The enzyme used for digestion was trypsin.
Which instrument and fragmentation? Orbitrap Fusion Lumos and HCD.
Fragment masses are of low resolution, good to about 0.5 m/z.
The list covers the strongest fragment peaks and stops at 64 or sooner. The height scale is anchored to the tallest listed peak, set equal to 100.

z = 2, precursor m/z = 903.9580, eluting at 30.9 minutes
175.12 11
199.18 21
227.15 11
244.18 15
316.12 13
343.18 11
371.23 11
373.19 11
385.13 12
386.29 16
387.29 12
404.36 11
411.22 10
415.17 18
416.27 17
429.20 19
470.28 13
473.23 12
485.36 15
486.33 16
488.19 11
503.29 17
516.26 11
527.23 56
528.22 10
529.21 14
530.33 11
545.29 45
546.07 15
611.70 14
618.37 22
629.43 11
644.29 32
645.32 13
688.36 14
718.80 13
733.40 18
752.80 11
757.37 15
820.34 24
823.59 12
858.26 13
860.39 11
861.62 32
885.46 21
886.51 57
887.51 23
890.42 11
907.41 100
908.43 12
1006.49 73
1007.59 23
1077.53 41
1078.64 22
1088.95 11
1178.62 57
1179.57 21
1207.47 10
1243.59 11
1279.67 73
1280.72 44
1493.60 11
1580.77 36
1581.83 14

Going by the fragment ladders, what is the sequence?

For precursor m/z 903.9580 and charge 2+: neutral mass 1805.901 Da.

For the y series, read from the C-terminus and start from water plus a proton (19.018):
y1 175.12: +156.10 = R
y3 404.36: +229.24 = maybe D + N, or K/Q + T; order not shown
y4 503.29: +98.93 = V
y5 618.37: +115.08 = D
y6 733.40: +115.03 = D
y7 820.34: +86.94 = S
y8 907.41: +87.07 = S
y9 1006.49: +99.08 = V
y10 1077.53: +71.04 = A
y11 1178.62: +101.09 = T
y12 1279.67: +101.05 = T
y14 1493.60: +213.93 = maybe D + V, or L/I + T; order not shown
y15 1580.77: +87.17 = S
MH+ minus the last y ion: 226.14 = maybe E + P, or L/I + L/I; order not shown

b series, read from the N-terminus, beginning at a proton (1.007):
b2 227.15: +226.14 = maybe E + P, or L/I + L/I; order not shown
b4 429.20: +202.05 = maybe A + M, or C + V, or D + S, or T + T; order not shown
b6 629.43: +200.23 = maybe A + E, or C + P, or L/I + S, or T + V; order not shown

Between the cleavages of b 429.20 and y 1493.60, by the precursor mass: 114.88 = D
Between the cleavages of b 429.20 and y 1279.67, by the precursor mass: 99.05 = V

Result: [226.14 Da]SDVTTAVSSDDV[229.24 Da]R, incomplete where a mass is shown.

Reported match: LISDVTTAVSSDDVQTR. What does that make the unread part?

226.14 = LI (calculated 226.168)
229.24 = QT (calculated 229.106)
The whole peptide comes to 1805.901 Da, against 1805.901 measured.

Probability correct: 99%
Peak annotations:
175.12,y1+
404.36,y3+
503.29,y4+
618.37,y5+
733.40,y6+
820.34,y7+
907.41,y8+
1006.49,y9+
1077.53,y10+
1178.62,y11+
1279.67,y12+
1493.60,y14+
1580.77,y15+
227.15,b2+
429.20,b4+
629.43,b6+
386.29,y3-H2O+
485.36,y4-H2O+
486.33,y4-NH3+
890.42,y8-NH3+
411.22,b4-H2O+
199.18,a2+
908.43,y8+ M+1
1007.59,y9+ M+1
1078.64,y10+ M+1
1179.57,y11+ M+1
1280.72,y12+ M+1
1581.83,y15+ M+1